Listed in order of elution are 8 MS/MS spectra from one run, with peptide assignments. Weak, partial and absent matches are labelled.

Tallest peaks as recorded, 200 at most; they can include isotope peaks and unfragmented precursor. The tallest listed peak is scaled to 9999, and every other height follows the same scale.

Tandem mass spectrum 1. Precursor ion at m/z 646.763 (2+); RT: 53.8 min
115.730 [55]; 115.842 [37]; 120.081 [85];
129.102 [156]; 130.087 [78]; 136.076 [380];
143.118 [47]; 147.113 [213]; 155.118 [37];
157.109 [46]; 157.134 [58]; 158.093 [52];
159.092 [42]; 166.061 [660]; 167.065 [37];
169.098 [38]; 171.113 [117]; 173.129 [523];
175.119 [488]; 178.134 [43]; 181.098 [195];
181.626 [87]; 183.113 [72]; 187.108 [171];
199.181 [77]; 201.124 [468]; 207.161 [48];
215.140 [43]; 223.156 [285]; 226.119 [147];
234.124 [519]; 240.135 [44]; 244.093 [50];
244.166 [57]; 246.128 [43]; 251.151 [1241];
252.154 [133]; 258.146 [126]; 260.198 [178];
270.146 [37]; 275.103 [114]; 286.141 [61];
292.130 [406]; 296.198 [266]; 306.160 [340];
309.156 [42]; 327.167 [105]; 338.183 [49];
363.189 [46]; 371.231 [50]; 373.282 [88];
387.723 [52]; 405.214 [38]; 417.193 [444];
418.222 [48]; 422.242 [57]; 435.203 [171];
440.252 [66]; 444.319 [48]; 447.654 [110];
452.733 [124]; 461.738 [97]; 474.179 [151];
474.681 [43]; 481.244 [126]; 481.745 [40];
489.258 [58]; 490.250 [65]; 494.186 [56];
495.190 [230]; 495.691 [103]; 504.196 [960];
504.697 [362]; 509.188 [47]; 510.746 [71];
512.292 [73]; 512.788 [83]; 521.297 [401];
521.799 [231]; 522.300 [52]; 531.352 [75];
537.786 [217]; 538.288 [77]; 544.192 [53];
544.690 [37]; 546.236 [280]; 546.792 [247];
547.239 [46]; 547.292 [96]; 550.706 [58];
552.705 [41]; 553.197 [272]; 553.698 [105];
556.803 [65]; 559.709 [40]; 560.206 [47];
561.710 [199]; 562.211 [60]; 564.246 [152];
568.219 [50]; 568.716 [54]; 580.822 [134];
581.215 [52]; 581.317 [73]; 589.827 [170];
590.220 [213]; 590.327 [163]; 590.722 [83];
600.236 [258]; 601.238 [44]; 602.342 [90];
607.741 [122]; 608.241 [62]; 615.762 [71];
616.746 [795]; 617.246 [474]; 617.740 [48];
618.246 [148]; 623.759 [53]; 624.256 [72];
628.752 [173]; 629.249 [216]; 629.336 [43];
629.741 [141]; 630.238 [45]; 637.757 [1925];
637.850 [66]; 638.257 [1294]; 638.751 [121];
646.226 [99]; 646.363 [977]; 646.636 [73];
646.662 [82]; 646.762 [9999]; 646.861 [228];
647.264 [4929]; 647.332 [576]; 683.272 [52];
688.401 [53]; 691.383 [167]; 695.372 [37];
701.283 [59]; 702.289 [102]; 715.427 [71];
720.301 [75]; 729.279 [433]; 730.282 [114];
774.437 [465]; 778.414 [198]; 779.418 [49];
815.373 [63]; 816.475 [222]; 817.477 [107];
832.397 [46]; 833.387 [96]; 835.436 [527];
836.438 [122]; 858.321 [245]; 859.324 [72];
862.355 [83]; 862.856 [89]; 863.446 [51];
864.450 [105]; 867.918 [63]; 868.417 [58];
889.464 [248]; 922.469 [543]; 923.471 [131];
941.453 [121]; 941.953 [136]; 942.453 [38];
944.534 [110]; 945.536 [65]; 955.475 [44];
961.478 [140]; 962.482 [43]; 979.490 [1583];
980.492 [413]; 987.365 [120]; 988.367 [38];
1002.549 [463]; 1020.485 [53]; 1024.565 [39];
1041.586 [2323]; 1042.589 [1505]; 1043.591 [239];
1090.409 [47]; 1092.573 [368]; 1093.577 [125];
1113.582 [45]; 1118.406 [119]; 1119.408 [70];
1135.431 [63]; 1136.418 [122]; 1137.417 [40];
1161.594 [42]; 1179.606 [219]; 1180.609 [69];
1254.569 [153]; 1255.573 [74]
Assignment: unknown
Part of the spectrum fits: LSLGSGSC(+57.02)SAIIK, 2+, precursor 646.85. Ions: 147.11 = y1, 201.12 = b2, 260.20 = y2, 371.23 = b4, 373.28 = y3, 444.32 = y4, 531.35 = y5, 691.38 = y6, 778.41 = y7, 835.44 = y8, 922.47 = y9, 979.49 = y10, 1092.57 = y11, 1179.61 = y12

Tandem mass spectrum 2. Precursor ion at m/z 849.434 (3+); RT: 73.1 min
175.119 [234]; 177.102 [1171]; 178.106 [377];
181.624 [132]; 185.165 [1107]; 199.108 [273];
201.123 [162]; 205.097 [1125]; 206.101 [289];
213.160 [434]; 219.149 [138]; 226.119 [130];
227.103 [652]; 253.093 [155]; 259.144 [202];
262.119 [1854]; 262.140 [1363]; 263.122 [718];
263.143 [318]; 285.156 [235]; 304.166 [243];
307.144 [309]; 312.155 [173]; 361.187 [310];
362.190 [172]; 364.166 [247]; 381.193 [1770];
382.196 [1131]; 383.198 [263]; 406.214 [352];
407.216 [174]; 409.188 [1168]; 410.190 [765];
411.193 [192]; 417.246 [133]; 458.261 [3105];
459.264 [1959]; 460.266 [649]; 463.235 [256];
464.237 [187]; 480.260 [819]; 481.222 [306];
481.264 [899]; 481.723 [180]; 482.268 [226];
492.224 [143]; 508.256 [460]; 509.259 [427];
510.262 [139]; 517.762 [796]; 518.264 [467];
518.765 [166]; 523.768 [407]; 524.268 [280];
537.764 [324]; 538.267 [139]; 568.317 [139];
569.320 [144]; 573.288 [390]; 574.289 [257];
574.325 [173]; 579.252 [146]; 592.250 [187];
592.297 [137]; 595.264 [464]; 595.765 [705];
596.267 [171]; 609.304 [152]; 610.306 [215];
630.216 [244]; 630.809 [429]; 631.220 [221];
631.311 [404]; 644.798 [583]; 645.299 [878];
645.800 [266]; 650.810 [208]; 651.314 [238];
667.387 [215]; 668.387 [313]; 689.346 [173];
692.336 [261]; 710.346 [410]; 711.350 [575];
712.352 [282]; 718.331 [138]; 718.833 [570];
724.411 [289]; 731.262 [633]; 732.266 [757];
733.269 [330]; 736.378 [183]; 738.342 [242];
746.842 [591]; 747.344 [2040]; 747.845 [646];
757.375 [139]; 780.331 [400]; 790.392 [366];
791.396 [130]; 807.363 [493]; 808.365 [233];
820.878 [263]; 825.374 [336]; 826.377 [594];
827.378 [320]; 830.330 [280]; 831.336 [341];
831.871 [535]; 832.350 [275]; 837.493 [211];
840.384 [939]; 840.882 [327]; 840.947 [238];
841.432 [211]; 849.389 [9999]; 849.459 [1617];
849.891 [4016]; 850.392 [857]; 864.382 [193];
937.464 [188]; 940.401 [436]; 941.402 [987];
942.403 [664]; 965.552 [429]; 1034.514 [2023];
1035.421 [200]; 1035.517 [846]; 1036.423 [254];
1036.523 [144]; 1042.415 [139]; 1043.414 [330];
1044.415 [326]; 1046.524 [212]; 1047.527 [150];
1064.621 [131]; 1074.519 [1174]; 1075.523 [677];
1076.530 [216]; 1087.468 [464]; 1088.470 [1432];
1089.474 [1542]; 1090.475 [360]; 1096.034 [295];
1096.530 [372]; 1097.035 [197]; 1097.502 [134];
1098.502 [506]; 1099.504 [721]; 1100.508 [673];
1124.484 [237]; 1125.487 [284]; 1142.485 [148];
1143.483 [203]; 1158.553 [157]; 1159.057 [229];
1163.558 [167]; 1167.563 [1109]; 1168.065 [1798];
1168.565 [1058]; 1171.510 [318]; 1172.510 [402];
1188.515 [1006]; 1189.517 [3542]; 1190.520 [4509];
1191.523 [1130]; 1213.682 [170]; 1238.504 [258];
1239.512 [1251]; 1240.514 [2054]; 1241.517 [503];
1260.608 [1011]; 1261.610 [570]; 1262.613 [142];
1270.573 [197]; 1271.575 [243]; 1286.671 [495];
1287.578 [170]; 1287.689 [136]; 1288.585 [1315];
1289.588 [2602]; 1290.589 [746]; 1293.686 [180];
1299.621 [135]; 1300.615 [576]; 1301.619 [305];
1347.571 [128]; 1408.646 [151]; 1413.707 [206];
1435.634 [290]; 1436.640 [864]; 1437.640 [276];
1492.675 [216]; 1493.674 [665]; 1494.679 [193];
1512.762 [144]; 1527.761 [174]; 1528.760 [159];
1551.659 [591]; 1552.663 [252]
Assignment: unknown

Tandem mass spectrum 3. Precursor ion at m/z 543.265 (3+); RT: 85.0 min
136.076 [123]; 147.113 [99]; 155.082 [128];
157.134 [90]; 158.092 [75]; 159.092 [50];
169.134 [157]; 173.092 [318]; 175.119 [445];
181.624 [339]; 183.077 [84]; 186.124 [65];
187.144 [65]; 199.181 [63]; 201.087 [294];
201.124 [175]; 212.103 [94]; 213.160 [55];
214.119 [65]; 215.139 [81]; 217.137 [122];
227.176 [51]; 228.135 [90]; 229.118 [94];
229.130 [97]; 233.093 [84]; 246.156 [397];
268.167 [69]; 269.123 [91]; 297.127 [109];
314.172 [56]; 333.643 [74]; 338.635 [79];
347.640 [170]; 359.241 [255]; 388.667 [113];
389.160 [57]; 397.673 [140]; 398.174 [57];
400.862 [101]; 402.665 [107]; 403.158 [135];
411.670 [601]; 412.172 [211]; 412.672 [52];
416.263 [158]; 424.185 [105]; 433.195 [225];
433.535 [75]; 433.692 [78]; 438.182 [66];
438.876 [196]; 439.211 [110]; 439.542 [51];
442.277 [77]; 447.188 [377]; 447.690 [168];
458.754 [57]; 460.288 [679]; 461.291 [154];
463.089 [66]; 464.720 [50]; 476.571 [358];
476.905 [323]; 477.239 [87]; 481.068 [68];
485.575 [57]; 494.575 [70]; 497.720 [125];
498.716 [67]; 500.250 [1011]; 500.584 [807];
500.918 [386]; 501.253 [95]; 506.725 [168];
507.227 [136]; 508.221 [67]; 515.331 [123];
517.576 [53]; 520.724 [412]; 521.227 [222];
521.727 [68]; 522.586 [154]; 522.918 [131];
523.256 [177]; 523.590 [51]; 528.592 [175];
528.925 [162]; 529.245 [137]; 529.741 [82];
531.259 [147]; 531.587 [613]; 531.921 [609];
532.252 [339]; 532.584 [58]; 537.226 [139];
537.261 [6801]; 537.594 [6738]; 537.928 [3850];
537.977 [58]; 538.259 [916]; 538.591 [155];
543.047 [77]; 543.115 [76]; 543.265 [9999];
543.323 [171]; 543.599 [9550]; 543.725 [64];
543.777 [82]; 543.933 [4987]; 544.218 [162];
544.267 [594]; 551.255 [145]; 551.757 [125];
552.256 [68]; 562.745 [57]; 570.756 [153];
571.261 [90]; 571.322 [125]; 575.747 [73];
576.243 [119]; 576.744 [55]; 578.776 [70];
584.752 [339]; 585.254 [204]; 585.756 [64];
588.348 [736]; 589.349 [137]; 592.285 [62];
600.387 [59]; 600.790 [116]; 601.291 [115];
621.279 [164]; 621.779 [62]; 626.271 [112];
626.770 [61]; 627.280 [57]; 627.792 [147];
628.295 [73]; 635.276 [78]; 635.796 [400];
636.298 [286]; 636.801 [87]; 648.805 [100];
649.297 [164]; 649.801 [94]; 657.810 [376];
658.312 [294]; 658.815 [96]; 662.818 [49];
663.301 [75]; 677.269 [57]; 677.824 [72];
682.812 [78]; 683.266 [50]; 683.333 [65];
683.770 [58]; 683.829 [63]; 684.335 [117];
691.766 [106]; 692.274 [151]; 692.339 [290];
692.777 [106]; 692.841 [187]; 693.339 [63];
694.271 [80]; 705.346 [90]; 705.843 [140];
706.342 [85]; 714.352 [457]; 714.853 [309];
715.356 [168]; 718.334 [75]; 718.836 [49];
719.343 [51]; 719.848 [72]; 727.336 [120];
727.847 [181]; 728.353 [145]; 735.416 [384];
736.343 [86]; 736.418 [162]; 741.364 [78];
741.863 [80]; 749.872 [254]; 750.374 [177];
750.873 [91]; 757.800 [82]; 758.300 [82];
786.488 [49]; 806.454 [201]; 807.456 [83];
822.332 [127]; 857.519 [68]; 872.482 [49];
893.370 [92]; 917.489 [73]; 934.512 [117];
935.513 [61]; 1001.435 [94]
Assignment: no confident match

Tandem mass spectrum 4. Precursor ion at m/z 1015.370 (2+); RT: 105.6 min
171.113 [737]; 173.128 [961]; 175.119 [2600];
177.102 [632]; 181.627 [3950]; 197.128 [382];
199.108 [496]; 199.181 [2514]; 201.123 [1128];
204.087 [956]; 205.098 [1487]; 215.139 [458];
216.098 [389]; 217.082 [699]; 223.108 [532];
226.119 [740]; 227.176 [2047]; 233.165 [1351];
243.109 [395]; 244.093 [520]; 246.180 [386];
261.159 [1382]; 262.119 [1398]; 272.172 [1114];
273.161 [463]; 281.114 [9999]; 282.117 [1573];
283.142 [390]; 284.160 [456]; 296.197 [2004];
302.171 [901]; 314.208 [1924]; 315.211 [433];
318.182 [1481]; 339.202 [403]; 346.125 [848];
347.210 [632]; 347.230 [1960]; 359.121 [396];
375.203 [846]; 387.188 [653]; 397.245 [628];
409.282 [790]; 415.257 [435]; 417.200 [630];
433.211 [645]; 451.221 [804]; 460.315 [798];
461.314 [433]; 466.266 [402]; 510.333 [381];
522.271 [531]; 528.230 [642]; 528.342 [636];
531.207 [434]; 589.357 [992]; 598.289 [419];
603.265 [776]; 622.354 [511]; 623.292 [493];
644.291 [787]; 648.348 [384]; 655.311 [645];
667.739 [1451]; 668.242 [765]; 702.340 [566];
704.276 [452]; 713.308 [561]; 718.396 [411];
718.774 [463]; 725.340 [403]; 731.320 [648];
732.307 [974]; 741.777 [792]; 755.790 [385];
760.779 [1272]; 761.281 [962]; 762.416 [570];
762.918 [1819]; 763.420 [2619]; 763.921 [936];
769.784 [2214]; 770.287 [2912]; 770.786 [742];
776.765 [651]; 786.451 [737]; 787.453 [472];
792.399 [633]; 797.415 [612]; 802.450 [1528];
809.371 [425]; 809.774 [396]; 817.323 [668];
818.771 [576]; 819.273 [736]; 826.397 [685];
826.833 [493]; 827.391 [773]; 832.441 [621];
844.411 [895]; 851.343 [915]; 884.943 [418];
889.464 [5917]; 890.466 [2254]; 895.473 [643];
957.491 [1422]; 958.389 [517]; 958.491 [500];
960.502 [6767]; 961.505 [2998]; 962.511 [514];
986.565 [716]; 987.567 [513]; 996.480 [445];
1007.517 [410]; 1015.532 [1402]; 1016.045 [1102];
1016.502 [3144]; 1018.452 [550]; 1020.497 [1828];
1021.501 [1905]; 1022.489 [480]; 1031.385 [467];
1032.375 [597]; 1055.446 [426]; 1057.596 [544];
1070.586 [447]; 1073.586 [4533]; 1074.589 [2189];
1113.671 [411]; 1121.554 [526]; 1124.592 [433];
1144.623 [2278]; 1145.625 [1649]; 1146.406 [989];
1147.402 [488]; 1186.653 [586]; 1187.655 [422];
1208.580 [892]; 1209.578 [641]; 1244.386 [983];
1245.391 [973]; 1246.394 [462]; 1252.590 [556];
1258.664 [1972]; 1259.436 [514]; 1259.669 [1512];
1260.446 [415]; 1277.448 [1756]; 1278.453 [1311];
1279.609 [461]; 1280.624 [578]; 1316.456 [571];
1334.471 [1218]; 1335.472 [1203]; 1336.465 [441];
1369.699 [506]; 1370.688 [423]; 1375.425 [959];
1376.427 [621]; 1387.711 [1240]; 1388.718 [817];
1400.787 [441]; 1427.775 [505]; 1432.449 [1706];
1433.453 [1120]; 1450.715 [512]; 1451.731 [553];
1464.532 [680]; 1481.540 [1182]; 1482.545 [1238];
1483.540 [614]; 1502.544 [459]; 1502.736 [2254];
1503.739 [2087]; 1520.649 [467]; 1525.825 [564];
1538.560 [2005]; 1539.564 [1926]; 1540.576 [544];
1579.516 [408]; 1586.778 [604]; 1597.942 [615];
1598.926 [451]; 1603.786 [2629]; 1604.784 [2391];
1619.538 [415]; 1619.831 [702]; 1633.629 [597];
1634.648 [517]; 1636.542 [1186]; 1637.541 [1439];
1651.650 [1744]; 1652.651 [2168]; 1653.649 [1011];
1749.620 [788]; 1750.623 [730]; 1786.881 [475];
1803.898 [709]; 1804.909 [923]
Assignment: unidentified
Part of the spectrum fits: LISLTDENALAGNEELTVK, 2+, precursor 1015.54. Ions: 227.18 = b2, 246.18 = y2, 314.21 = b3, 347.23 = y3, 460.32 = y4, 528.34 = b5, 589.36 = y5, 718.40 = y6, 832.44 = y7, 889.46 = y8, 957.49 = b9, 960.50 = y9, 1073.59 = y10, 1144.62 = y11, 1258.66 = y12, 1387.71 = y13, 1502.74 = y14, 1603.79 = y15, 1803.90 = y17

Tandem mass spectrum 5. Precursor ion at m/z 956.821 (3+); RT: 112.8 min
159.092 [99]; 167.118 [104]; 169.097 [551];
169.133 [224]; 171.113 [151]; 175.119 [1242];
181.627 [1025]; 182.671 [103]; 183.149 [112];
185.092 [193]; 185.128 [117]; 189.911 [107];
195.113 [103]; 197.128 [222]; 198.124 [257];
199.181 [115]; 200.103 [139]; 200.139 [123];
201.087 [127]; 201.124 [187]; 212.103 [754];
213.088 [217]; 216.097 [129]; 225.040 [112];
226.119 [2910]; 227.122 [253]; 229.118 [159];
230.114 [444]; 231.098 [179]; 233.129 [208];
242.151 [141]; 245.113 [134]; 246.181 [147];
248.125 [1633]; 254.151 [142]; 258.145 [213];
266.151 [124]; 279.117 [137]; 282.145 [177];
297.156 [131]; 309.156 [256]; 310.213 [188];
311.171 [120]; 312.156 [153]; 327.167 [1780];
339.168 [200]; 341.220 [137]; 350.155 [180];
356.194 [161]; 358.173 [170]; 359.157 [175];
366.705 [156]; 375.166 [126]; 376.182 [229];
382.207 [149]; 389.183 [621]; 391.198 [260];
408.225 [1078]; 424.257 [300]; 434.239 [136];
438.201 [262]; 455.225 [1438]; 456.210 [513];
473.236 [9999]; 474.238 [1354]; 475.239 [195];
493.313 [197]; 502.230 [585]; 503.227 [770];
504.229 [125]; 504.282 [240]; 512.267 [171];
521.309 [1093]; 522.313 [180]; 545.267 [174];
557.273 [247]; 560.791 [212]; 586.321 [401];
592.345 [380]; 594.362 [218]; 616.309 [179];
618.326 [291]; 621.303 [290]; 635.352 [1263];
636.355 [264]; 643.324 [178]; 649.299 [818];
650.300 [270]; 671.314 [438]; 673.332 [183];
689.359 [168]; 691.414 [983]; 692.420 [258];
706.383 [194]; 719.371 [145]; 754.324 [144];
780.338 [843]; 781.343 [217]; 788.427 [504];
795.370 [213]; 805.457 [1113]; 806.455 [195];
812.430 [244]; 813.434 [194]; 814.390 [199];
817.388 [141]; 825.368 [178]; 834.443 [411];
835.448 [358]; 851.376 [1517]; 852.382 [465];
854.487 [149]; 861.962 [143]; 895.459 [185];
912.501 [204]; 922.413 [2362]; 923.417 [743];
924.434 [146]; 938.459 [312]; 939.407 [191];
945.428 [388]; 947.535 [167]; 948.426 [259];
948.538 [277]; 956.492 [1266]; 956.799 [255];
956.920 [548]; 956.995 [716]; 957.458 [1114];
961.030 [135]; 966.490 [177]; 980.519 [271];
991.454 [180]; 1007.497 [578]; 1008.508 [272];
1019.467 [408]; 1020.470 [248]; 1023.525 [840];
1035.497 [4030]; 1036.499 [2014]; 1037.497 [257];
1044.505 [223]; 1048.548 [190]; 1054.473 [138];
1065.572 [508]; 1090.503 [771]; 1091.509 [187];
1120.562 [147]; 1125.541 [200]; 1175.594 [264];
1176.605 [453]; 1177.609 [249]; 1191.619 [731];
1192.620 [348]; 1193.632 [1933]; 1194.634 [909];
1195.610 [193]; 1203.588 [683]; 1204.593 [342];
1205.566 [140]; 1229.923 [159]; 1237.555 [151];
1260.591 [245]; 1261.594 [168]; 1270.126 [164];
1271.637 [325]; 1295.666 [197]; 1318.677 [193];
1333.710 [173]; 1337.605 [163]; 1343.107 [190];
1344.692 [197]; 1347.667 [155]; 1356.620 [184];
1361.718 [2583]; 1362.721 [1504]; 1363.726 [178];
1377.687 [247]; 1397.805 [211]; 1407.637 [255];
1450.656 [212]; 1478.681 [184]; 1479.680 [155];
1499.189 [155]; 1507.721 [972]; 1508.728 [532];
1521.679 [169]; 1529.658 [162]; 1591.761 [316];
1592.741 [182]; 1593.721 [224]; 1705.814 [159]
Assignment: no confident match

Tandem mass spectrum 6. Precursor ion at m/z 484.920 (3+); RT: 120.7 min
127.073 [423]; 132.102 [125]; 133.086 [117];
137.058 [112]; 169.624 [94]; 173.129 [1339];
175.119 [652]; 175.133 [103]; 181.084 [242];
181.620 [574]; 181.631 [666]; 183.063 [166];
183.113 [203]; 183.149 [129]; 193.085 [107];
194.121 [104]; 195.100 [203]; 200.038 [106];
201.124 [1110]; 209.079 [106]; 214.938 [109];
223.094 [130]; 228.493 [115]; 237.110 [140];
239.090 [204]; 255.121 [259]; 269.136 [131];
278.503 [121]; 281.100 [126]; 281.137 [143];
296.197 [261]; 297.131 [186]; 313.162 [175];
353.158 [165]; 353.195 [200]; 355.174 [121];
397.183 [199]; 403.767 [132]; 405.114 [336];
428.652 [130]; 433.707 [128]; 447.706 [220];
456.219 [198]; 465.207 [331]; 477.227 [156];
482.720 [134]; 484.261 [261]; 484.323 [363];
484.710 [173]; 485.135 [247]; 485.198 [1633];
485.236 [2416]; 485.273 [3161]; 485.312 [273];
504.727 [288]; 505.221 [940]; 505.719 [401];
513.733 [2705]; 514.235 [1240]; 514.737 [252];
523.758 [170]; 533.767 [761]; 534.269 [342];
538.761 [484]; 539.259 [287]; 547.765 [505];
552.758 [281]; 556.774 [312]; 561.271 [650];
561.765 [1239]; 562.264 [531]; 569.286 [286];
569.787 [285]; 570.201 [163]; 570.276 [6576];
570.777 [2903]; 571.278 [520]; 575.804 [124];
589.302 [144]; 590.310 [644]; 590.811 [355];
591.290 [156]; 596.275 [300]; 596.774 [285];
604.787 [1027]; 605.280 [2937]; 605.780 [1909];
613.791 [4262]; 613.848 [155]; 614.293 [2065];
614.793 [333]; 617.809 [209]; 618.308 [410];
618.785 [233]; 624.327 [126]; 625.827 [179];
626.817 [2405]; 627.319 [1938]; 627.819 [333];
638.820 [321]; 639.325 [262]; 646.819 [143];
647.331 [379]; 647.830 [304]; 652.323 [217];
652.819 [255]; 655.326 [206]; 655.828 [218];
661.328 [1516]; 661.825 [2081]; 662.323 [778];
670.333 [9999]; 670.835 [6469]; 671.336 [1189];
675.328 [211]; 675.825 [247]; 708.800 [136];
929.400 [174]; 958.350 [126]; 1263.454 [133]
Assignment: unassigned

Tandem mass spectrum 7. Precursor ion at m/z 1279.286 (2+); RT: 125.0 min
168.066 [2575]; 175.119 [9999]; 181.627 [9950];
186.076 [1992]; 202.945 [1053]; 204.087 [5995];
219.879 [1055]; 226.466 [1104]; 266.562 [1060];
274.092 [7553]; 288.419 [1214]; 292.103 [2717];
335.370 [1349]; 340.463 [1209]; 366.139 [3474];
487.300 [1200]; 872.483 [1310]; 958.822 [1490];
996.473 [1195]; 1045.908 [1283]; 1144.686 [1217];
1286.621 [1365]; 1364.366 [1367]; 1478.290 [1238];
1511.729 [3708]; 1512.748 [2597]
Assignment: no peptide assigned

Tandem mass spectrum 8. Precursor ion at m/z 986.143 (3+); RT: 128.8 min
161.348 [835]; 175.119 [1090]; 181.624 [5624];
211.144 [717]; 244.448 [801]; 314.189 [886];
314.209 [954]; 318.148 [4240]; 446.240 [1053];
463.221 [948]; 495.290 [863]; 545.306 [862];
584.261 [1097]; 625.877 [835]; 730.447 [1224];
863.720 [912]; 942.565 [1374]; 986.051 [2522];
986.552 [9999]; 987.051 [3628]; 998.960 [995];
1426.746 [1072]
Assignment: none found

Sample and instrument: Species of origin: Cricetulus griseus. A non-antibody-producing CHO-K1GS cell line was grown in shake flasks to compare the proteome of exponential and stationary growth phases. Cells were harvested at 96 h (exponential, n = 4 flasks) and at 168 h (stationary, n = 4 flasks) after seeding. Conditions of this sample: strain: CHO-K1GS (non-antibody producing); material: cell pellet; medium: CD FortiCHO with 4 mM L-glutamine; treatment: cycloheximide before harvest; dose: 100 µg/ml for 5 min; time: 96 h (exponential phase). The digestion used trypsin. Acquisition details: instrument Orbitrap Eclipse, fragmentation HCD.